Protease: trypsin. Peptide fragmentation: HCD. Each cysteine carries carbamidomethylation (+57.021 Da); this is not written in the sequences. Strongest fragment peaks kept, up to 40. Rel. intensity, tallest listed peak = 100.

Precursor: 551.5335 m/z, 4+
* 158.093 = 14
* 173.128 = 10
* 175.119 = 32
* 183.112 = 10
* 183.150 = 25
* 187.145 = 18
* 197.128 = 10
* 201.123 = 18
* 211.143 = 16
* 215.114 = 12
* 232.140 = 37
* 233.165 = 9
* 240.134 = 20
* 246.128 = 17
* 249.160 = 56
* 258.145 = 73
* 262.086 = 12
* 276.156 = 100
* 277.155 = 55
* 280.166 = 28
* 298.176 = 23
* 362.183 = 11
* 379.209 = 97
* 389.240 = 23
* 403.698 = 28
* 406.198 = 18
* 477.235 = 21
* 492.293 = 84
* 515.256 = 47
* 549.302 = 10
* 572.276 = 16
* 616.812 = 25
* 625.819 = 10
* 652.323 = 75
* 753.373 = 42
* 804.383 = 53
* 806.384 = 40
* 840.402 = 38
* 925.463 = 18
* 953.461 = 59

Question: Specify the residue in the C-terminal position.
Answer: It is arginine (R).

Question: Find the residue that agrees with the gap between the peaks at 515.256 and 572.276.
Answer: The match is glycine (G): gap 57.020, residue mass 57.021.

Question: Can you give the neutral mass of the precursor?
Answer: With 1.00728 as the proton mass, (m/z − 1.00728) × 4 = 2202.105 Da.

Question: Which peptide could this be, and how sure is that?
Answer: RSGVDGPHFPLSLSTCLFGR - secure, 99%

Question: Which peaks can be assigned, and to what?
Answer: y3 379.209, y4 492.293, y5 652.323, b9 953.461, b5 515.256, y6 753.373, b8 806.384, y7 840.402, y2 232.140, y1 175.119, b8 2+ 403.698, internal PLS-H2O 280.166, internal PL-CO 183.150, b12-H2O 2+ 616.812, internal PLS 298.176, b9 2+ 477.235, a9 925.463, internal LS 201.123, internal PL 211.143, b6 572.276, y1-NH3 158.093, internal TC 262.086, y2-NH3 215.114, y3-NH3 362.183, b12 2+ 625.819, internal LS-CO 173.128, internal LS-H2O 183.112

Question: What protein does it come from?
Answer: Proliferation marker protein Ki-67 (MKI67, P46013), residues 12 to 31.

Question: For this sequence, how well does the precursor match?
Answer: Theoretical m/z 551.5324; mass error +2.0 ppm.